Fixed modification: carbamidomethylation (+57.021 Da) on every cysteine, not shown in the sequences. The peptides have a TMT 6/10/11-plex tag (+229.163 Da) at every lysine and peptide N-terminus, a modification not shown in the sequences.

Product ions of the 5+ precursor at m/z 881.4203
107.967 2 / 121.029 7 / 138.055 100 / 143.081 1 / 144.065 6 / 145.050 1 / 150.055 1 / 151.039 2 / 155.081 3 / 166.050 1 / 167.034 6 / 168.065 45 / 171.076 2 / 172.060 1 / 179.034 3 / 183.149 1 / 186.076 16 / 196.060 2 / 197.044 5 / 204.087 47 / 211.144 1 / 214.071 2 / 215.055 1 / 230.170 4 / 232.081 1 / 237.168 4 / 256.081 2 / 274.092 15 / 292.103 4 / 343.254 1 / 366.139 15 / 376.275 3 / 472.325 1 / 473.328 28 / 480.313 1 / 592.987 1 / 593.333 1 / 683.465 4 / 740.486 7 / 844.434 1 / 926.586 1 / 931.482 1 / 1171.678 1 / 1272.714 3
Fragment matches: no ion series assigned
Peptide matches: no confident match
Neutral mass: 4402.065 Da

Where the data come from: The sample derives from Homo sapiens. Recorded for this sample: run type: fraction series; material: corneal stroma tissue (surgical lenticule); clinical group: myopia; tmt channels: low myopia (3 pools) and high myopia (3 pools); fraction: fraction 11. The peptides result from digestion with trypsin. Mass spectrometer: Q Exactive. Fragmentation method: HCD.